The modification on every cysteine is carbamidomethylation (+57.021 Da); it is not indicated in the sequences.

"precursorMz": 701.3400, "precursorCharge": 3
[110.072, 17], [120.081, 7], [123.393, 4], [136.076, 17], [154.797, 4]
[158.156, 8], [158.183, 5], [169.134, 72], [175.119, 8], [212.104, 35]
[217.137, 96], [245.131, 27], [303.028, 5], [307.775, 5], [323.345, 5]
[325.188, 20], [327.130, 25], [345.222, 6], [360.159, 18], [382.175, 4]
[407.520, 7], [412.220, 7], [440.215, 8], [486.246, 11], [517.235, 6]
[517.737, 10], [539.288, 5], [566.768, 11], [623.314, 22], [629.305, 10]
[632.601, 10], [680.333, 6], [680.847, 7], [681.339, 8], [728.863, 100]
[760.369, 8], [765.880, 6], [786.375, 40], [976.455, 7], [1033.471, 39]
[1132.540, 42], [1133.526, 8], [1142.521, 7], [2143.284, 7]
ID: (carb)-SRIMDPNIVGSEHYDVAR
Match confidence: almost certain, 99%
Monoisotopic mass: 2101.0011 Da
Precursor error: -1.4 ppm
Share of listed intensity explained: 72%
From protein: ATP synthase F(1) complex subunit beta, mitochondrial (ATP5F1B, P06576)
Protein's organism: Homo sapiens
Precursor neutral mass: 2100.998 Da
Order not fixed by the main ion series: S1-M4, N7-I8, S11-E12, Y14-D15, V16-A17
Peak assignments:
175.119 y1
345.222 y3
623.314 y5
760.369 y6
976.455 y8
1033.471 y9
517.235 y9^2+
1132.540 y10
566.768 y10^2+
680.333 y12^2+
728.863 y13^2+
786.375 y14^2+
212.104 internal-PN
217.137 internal-IM-28
245.131 internal-IM
325.188 internal-PNI
327.130 internal-DPN
360.159 internal-IMD
440.215 internal-DPNI
110.072 imm(H)
136.076 imm(Y)

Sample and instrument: The sample derives from Homo sapiens. Fragmentation used: HCD.